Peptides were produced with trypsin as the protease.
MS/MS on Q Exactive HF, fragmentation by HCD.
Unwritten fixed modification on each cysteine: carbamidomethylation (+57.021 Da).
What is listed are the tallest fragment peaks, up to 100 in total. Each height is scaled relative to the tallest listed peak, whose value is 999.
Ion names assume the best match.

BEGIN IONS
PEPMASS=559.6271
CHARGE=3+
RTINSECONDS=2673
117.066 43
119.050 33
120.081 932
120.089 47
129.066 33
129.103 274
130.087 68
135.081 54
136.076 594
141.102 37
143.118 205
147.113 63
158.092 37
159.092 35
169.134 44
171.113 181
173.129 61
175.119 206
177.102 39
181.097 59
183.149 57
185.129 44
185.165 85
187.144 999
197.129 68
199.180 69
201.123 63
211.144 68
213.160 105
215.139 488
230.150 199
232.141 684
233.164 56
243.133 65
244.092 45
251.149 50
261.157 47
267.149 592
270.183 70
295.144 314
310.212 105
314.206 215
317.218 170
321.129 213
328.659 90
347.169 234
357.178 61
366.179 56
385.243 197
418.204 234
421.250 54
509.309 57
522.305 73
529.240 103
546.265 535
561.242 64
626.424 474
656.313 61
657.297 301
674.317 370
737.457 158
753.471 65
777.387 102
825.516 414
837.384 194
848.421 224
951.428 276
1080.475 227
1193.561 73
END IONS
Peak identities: 175.12 [y1 +R]; 232.14 [y2 +G]; 347.17 [y3 +D]; 418.20 [y4 +A]; 546.27 [y5 +Q]; 674.32 [y6 +Q]; 837.38 [y7 +Y]; 951.43 [y8 +N]; 1080.48 [y9 +E]; 1193.56 [y10 +L]; 215.14 [b2 +TL]; 314.21 [b3 +V]; 385.24 [b4 +A]; 158.09 [y1-NH3]; 529.24 [y5-NH3]; 656.31 [y6-H2O]; 657.30 [y6-NH3]; 328.66 [y6-H2O²⁺]; 197.13 [b2-H2O]; 187.14 [a2]; 143.12 [int(VA-CO)]; 171.11 [int(VA)]; 185.17 [int(LV-CO)]; 213.16 [int(LV)]; 243.13 [int(LE)]; 244.09 [int(EN)]; 270.18 [int(VAV)]; 357.18 [int(LEN)]; 136.08 [immonium Y]
Ranking:
#1 TLVAVLENYQQADGR (confidence 99%)
Modified residues: none
Chemical formula: C72H117N21O25
Calculated monoisotopic mass: 1675.8529 Da
Matched intensity: 56%
Cleavages seen: 13 of 14
Measured neutral mass: 1675.859 Da
Order taken from the database: T1-L2